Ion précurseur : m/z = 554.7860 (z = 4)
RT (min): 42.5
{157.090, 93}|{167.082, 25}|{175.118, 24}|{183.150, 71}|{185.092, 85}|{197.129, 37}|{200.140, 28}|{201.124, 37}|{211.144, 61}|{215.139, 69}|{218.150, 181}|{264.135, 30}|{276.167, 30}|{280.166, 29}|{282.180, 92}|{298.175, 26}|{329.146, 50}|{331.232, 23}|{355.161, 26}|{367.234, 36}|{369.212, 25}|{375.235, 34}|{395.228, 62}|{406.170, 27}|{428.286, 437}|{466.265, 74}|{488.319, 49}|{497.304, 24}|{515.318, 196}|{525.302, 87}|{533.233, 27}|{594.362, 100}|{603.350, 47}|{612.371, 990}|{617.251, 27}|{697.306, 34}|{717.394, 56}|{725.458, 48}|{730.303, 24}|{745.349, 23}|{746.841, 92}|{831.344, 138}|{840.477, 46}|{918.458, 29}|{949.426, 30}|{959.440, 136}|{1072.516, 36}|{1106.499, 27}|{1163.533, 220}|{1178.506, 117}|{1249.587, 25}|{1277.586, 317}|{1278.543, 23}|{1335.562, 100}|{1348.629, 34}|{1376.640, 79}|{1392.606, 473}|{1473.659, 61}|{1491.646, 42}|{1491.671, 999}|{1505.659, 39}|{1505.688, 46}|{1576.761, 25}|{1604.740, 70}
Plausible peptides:
1. VGGN[+0.9840]GFKTRDEDVDLPSPIAK [95%]
Chemical formula: C96H154N26O34
Precursor mass error: +1.3 ppm
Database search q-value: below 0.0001
Protein's organism: Sordaria macrospora
Residues the ladder does not order: V1-N4, G5-F6, K7-D12, A20-K21
Matched peaks:
m/z 1491.671: b14
m/z 612.371: y6
m/z 428.286: y4
m/z 1277.586: b12
m/z 515.318: y5
m/z 218.150: y2
m/z 594.362: y6-H2O
m/z 282.180: internal PIA
m/z 185.092: internal PS
m/z 1376.640: b13
m/z 466.265: internal PSPIA
m/z 183.150: internal LP-CO
m/z 1604.740: b15
m/z 395.228: internal LPSP
m/z 211.144: internal LP
m/z 1473.659: b14-H2O
m/z 329.146: b4
m/z 725.458: y7
m/z 840.477: y8
m/z 201.124: y2-NH3
m/z 200.140: y2-H2O
m/z 533.233: b6
m/z 298.175: y6-NH3++
m/z 1576.761: a15
m/z 1249.587: a12
m/z 369.212: internal SPIA
m/z 167.082: internal PS-H2O
m/z 497.304: y5-H2O
m/z 331.232: y3
m/z 745.349: b8-NH3

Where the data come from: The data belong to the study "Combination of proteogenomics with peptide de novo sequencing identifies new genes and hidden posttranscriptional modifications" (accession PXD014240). The sample was obtained from Sordaria macrospora. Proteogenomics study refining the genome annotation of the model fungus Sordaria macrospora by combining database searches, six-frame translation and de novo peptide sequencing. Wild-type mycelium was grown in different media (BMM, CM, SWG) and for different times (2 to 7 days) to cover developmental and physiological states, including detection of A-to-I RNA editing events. Experimental condition: strain: R19027 (wild type); genotype: wild type; genome: PRJNA391581; material: mycelium; time: 7 days; medium: BMM liquid medium; method: trypsin digestion, pH 8. The proteins had been digested by trypsin.